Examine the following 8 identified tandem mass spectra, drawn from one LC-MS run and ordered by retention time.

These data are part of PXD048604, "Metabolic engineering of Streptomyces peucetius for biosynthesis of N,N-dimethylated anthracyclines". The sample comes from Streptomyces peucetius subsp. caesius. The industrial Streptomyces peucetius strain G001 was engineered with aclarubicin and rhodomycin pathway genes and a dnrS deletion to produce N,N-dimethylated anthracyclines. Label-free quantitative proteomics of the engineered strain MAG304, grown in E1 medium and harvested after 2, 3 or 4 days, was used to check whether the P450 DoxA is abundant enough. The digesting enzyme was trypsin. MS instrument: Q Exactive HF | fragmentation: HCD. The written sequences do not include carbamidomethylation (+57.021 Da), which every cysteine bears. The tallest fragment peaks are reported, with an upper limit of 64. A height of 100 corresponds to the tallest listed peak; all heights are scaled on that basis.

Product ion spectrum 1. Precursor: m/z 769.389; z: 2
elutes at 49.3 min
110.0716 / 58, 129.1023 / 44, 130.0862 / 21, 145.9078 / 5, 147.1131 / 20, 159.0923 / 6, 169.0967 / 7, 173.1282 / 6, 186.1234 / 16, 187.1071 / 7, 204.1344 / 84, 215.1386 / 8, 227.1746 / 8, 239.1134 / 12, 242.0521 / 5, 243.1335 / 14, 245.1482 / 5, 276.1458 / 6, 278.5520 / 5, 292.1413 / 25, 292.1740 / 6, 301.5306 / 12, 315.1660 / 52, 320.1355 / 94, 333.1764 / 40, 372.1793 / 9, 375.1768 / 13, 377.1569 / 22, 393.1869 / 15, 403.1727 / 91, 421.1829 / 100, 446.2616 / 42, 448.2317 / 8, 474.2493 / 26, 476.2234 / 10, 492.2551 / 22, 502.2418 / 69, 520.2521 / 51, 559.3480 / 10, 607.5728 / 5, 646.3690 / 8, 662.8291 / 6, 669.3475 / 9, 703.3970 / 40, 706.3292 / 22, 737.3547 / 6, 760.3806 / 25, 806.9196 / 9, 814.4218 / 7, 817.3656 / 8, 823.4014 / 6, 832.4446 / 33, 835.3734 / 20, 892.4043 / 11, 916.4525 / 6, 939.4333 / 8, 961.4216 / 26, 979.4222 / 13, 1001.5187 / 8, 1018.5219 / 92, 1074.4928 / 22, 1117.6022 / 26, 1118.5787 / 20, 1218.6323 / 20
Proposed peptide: (pyro)-QAHTVWEGSLLEGK
Conf.: almost certain, 99%
Theoretical neutral mass: 1536.7573 Da
Share of listed intensity explained: 85%
Observed mass: 1536.763 Da
Order taken from the database: Q1-H3
Labelled peaks:
m/z 421.1829: b4
m/z 320.1355: b3
m/z 1018.5219: y9
m/z 403.1727: b4-H2O
m/z 204.1344: y2
m/z 502.2418: b5-H2O
m/z 110.0716: immonium H
m/z 315.1660: y3-H2O
m/z 520.2521: b5
m/z 129.1023: y1-H2O
m/z 446.2616: y4
m/z 703.3970: y7
m/z 333.1764: y3
m/z 832.4446: y8
m/z 961.4216: b9-H2O
m/z 1117.6022: y10
m/z 292.1413: a3
m/z 760.3806: prec-H2O++
m/z 1074.4928: b10-H2O
m/z 492.2551: a5
m/z 706.3292: b6
m/z 130.0862: y1-NH3
m/z 1218.6323: y11
m/z 147.1131: y1
m/z 835.3734: b7
m/z 186.1234: y2-H2O
m/z 393.1869: a4
m/z 243.1335: LE internal
m/z 979.4222: b9
m/z 239.1134: HT internal
m/z 892.4043: b8
m/z 559.3480: y5
m/z 669.3475: y12-H2O++
m/z 646.3690: y6
m/z 227.1746: LL internal
m/z 215.1386: LE-CO internal
m/z 817.3656: b7-H2O
m/z 814.4218: y8-H2O
m/z 187.1071: y2-NH3
m/z 159.0923: immonium W

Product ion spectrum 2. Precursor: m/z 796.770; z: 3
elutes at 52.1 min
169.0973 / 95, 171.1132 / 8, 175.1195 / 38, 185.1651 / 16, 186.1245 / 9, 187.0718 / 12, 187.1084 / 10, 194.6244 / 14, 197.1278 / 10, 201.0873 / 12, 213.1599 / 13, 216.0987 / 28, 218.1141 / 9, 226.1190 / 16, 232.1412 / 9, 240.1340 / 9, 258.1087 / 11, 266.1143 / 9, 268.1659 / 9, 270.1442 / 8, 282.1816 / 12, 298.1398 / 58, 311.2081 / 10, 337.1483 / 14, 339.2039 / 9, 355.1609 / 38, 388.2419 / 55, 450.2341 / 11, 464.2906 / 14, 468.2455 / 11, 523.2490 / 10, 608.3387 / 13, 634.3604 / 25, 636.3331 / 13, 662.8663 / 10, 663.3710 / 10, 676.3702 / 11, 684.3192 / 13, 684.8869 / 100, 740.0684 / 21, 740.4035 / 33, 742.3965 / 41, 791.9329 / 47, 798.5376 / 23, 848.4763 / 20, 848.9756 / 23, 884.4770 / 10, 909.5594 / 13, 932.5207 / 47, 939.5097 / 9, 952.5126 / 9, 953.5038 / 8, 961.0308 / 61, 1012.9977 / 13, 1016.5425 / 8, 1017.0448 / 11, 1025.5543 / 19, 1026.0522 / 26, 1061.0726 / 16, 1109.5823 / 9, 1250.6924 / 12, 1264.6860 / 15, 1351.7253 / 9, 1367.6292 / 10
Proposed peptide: VAPAEGPALVDTPGADVILVDGRR
Conf.: almost certain, 99%
Theoretical neutral mass: 2387.2809 Da
Share of listed intensity explained: 80%
Observed mass: 2387.288 Da
Order taken from the database: V1-A2, P7-A8, P13-D16, V17-D21, G22-R23
Labelled peaks:
m/z 684.8869: y13++
m/z 169.0973: AP internal
m/z 961.0308: y19++
m/z 298.1398: PAE internal
m/z 388.2419: y3
m/z 791.9329: y15++
m/z 932.5207: y18++
m/z 742.3965: y14++
m/z 175.1195: y1
m/z 355.1609: PAEG internal
m/z 740.4035: y22+++ isotope
m/z 1026.0522: y20++ isotope
m/z 634.3604: y12++
m/z 848.9756: y16++ isotope
m/z 740.0684: y22+++
m/z 848.4763: y16++
m/z 1025.5543: y20++
m/z 1061.0726: y21++
m/z 185.1651: LV-CO internal
m/z 226.1190: GPA internal
m/z 464.2906: y8++
m/z 194.6244: y3++
m/z 909.5594: y8-H2O
m/z 213.1599: LV internal
m/z 201.0873: AE internal
m/z 187.0718: EG internal
m/z 282.1816: PAL internal
m/z 1250.6924: y12-NH3
m/z 1017.0448: y20-NH3++
m/z 258.1087: AEG internal
m/z 676.3702: y13-NH3++
m/z 450.2341: b5-H2O
m/z 468.2455: b5
m/z 311.2081: a4
m/z 523.2490: PAEGPA internal
m/z 339.2039: b4
m/z 268.1659: b3
m/z 952.5126: y19-NH3++
m/z 1351.7253: y13-NH3
m/z 240.1340: APA internal
m/z 1016.5425: y20-H2O++
m/z 171.1132: b2

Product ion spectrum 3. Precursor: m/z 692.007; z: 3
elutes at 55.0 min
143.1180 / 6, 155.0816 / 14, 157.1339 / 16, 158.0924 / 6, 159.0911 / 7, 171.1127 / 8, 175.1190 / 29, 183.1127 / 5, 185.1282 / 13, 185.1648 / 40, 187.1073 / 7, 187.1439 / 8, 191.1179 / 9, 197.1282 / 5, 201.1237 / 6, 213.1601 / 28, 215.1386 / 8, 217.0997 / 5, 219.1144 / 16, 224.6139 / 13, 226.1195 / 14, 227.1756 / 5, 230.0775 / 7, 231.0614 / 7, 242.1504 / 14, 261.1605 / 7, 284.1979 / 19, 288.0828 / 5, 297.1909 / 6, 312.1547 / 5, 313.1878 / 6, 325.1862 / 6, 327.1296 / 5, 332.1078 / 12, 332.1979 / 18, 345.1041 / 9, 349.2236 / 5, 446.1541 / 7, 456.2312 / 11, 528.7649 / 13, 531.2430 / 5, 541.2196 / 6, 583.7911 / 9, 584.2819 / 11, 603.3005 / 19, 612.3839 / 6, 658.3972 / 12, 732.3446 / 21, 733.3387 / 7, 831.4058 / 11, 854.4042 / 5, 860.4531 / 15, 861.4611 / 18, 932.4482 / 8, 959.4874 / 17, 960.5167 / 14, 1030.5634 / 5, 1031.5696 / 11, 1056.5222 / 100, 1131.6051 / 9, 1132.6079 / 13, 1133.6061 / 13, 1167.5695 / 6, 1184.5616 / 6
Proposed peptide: GGDDTLFALQPGAVEFGSHR
Conf.: almost certain, 99%
Theoretical neutral mass: 2072.9916 Da
Share of listed intensity explained: 40%
Observed mass: 2072.999 Da
Order taken from the database: G1-D3, L6-Q10, P11-A13, G17-H19
Labelled peaks:
m/z 1056.5222: y10
m/z 175.1190: y1
m/z 732.3446: y6
m/z 603.3005: y5
m/z 332.1979: LFA internal
m/z 226.1195: PGA internal
m/z 528.7649: y10++
m/z 332.1078: DDT internal
m/z 456.2312: y4
m/z 584.2819: y11-NH3++
m/z 831.4058: y7
m/z 345.1041: b4
m/z 583.7911: y11-H2O++
m/z 446.1541: b5
m/z 230.0775: b3
m/z 313.1878: ALQ internal
m/z 158.0924: y1-NH3
m/z 325.1862: PGAV internal
m/z 288.0828: GDD internal

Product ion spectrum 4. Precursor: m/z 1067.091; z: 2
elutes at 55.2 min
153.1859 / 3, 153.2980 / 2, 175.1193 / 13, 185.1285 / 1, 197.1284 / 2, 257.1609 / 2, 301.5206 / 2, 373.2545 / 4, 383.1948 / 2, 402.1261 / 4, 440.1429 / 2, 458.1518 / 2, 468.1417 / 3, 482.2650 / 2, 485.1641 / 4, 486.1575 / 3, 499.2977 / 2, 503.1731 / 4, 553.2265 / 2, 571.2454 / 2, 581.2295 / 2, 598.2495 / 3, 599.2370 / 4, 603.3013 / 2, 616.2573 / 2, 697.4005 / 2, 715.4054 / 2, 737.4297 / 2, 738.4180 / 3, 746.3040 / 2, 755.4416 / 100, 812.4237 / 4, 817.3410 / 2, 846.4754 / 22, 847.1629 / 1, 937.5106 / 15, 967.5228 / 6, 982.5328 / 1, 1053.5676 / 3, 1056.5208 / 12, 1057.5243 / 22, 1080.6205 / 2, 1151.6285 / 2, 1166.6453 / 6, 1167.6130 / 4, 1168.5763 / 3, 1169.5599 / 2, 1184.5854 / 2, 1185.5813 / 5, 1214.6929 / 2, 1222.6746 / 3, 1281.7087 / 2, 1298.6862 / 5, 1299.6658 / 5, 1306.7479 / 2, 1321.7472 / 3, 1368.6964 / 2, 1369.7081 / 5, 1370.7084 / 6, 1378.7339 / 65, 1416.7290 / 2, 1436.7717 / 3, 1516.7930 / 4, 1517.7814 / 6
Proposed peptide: AIAADVRDVAALPDPVGEVVR
Conf.: almost certain, 99%
Theoretical neutral mass: 2132.1590 Da
Share of listed intensity explained: 60%
Observed mass: 2132.167 Da
Order taken from the database: A1-I2, A3-D5, V6-R7, P13-D14, P15-E18
Labelled peaks:
m/z 755.4416: y7
m/z 1378.7339: b14
m/z 846.4754: y16++
m/z 175.1193: y1
m/z 967.5228: y9
m/z 1166.6453: b12
m/z 812.4237: b8
m/z 373.2545: y3
m/z 738.4180: y7-NH3
m/z 1321.7472: y13
m/z 1053.5676: b11
m/z 1222.6746: y12
m/z 1436.7717: y14
m/z 737.4297: y7-H2O
m/z 1151.6285: y11
m/z 197.1284: PV internal
m/z 697.4005: b7
m/z 257.1609: y2-NH3
m/z 383.1948: PVGE internal
m/z 982.5328: b10
m/z 185.1285: b2

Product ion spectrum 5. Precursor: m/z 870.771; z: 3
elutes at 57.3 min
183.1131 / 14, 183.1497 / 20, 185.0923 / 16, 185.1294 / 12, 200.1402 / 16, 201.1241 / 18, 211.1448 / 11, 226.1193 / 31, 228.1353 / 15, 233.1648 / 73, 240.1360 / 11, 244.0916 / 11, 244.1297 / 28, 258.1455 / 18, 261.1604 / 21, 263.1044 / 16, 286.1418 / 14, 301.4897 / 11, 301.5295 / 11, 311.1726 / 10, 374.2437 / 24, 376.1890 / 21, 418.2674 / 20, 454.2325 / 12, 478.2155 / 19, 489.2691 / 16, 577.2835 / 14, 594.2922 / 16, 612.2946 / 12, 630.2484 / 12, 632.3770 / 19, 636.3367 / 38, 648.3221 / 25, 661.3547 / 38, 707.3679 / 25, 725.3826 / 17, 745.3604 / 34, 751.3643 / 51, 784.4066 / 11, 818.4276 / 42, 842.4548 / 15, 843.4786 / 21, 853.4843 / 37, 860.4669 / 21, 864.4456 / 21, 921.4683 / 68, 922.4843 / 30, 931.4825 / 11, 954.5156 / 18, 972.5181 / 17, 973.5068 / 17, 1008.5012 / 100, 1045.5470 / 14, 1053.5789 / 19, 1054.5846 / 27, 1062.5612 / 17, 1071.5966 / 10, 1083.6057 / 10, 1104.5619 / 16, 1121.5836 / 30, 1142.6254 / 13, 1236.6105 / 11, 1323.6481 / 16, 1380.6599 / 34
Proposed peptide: LFDKKPMPSWGSDLSGIDFDNIK
Conf.: almost certain, 99%
Theoretical neutral mass: 2609.2836 Da
Share of listed intensity explained: 56%
Observed mass: 2609.291 Da
Order taken from the database: L1-F2, P6-M7, P8-W10, N21-K23
Labelled peaks:
m/z 1008.5012: y9
m/z 233.1648: a2
m/z 921.4683: y8
m/z 751.3643: y6
m/z 636.3367: y5
m/z 745.3604: b13++
m/z 1380.6599: y13
m/z 1121.5836: y10
m/z 244.1297: b4-NH3++
m/z 374.2437: y3
m/z 376.1890: b3
m/z 864.4456: y7
m/z 261.1604: b2
m/z 860.4669: b7
m/z 632.3770: b5
m/z 201.1241: LS internal
m/z 258.1455: LSG internal
m/z 185.0923: PS internal
m/z 200.1402: NI-CO internal
m/z 1323.6481: y12
m/z 1104.5619: y10-NH3
m/z 263.1044: FD internal
m/z 489.2691: y4
m/z 842.4548: b7-H2O
m/z 228.1353: NI internal
m/z 286.1418: GID internal
m/z 183.1131: LS-H2O internal
m/z 630.2484: PSWGSD internal
m/z 1236.6105: y11
m/z 240.1360: LSG-H2O internal

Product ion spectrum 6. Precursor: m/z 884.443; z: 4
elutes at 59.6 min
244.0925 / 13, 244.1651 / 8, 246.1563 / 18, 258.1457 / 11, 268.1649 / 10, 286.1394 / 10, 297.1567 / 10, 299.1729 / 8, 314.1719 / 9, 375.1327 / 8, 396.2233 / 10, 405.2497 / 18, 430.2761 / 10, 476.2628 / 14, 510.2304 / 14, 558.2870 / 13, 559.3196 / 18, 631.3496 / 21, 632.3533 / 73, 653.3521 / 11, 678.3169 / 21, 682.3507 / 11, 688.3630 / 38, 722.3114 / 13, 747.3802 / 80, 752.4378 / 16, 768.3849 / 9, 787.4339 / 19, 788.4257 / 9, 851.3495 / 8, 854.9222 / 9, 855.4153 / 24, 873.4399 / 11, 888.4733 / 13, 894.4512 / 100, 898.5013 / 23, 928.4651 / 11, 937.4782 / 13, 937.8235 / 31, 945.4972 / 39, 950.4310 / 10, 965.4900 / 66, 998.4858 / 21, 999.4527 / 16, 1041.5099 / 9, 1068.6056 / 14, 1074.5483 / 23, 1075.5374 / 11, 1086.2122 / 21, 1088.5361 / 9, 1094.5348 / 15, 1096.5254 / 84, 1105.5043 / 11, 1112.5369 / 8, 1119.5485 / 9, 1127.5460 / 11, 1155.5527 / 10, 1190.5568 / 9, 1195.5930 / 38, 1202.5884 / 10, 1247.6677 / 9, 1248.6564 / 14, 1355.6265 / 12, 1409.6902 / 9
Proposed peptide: SAPPPLPEPLGVAVADSHTHLDMQEGTVEEALAR
Conf.: highly likely, 90%
Theoretical neutral mass: 3533.7460 Da
Share of listed intensity explained: 23%
Observed mass: 3533.743 Da
Order taken from the database: S1-V12, A13-V14, A15-M23, A31-L32, A33-R34
Labelled peaks:
m/z 945.4972: y9
m/z 688.3630: y6
m/z 1074.5483: y10
m/z 787.4339: y7
m/z 559.3196: y5
m/z 405.2497: PPPL internal
m/z 246.1563: y2
m/z 888.4733: y8
m/z 1105.5043: y20++
m/z 258.1457: GTV internal
m/z 928.4651: y9-NH3
m/z 286.1394: VAD internal
m/z 1202.5884: y11
m/z 430.2761: y4
m/z 268.1649: PLG internal
m/z 314.1719: EAL internal
m/z 1190.5568: y22++
m/z 375.1327: DMQ internal

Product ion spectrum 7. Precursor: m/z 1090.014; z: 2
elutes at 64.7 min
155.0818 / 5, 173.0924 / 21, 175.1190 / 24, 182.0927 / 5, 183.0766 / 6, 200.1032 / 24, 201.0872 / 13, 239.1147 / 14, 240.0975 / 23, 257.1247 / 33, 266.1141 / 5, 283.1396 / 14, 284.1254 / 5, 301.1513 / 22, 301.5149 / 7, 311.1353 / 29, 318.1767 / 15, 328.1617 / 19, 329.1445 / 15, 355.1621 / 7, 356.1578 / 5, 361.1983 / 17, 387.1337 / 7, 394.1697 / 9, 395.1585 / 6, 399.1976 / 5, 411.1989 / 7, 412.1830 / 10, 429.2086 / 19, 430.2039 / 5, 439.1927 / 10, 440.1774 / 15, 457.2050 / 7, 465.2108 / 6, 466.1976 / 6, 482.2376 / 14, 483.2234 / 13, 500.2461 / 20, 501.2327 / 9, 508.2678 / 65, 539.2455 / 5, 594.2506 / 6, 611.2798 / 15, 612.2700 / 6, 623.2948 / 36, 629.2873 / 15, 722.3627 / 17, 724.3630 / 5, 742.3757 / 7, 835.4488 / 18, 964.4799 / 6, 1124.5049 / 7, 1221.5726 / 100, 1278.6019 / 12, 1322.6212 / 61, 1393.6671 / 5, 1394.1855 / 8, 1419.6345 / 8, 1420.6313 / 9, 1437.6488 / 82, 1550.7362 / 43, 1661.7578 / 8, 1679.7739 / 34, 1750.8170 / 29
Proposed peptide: TAQQAEIDTPCELVDFWR
Conf.: almost certain, 99%
Theoretical neutral mass: 2178.0052 Da
Share of listed intensity explained: 80%
Observed mass: 2178.013 Da
Order taken from the database: T1-A2, P10-E12
Labelled peaks:
m/z 1221.5726: y9
m/z 1437.6488: y11
m/z 508.2678: y3
m/z 1322.6212: y10
m/z 1550.7362: y12
m/z 623.2948: y4
m/z 1679.7739: y13
m/z 257.1247: QQ internal
m/z 311.1353: QAE-H2O internal
m/z 1750.8170: y14
m/z 200.1032: AQ internal
m/z 175.1190: y1
m/z 301.1513: b3
m/z 173.0924: b2
m/z 500.2461: b5
m/z 328.1617: AQQ internal
m/z 429.2086: b4
m/z 835.4488: y6
m/z 361.1983: y2
m/z 722.3627: y5
m/z 329.1445: QAE internal
m/z 629.2873: b6
m/z 482.2376: b5-H2O
m/z 283.1396: b3-H2O
m/z 201.0872: AE internal
m/z 483.2234: b5-NH3
m/z 412.1830: b4-NH3
m/z 1420.6313: y11-NH3
m/z 1419.6345: y11-H2O
m/z 1661.7578: y13-H2O
m/z 457.2050: QQAE internal
m/z 411.1989: b4-H2O
m/z 387.1337: PCE internal
m/z 742.3757: b7
m/z 183.0766: AE-H2O internal
m/z 284.1254: b3-NH3
m/z 724.3630: b7-H2O
m/z 399.1976: AQQA internal
m/z 155.0818: b2-H2O

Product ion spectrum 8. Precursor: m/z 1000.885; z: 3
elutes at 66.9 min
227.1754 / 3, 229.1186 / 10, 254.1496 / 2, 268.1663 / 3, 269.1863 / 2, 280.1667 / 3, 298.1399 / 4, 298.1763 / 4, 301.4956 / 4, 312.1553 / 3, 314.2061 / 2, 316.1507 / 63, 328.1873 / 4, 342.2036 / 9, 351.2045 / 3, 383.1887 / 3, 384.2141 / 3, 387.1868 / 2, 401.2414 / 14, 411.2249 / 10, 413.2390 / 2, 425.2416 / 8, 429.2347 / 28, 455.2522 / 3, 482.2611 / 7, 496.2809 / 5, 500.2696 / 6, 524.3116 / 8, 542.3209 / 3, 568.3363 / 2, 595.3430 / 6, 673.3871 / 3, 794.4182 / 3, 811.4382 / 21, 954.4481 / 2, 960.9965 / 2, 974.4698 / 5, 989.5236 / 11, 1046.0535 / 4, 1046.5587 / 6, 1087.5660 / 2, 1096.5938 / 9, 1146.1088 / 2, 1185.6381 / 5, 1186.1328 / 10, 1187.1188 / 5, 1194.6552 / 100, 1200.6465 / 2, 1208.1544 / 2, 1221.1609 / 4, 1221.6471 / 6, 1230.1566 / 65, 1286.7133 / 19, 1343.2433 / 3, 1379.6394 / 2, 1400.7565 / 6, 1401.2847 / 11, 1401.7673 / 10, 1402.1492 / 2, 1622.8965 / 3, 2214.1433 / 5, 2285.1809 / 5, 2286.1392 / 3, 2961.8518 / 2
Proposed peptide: TVDLIAPVTIGALDLIASGRTEFTKQDR
Conf.: highly likely, 90%
Theoretical neutral mass: 2999.6291 Da
Share of listed intensity explained: 80%
Observed mass: 2999.633 Da
Order taken from the database: T1-V2, A12-D14, L15-E22, F23-R28
Labelled peaks:
m/z 1194.6552: y22++
m/z 1230.1566: y23++
m/z 316.1507: b3
m/z 429.2347: b4
m/z 811.4382: y14++
m/z 1286.7133: y24++
m/z 401.2414: a4
m/z 989.5236: y18++
m/z 1186.1328: y22-NH3++
m/z 229.1186: DL internal
m/z 411.2249: b4-H2O
m/z 1096.5938: y20++
m/z 342.2036: DLI internal
m/z 524.3116: b5-H2O
m/z 1400.7565: y26++
m/z 595.3430: b6-H2O
m/z 1046.5587: y19++ isotope
m/z 1221.6471: y23-NH3++
m/z 1185.6381: y22-H2O++
m/z 328.1873: VDL internal
m/z 1221.1609: y23-H2O++
m/z 298.1399: b3-H2O
m/z 1046.0535: y19++
m/z 298.1763: PVT internal
m/z 542.3209: b5
m/z 794.4182: y6
m/z 268.1663: APV internal
m/z 280.1667: PVT-H2O internal
m/z 1343.2433: y25++
m/z 227.1754: LI internal
m/z 1146.1088: y21++
m/z 413.2390: DLIA internal
m/z 1087.5660: y20-H2O++
m/z 314.2061: VTI internal
m/z 960.9965: y17++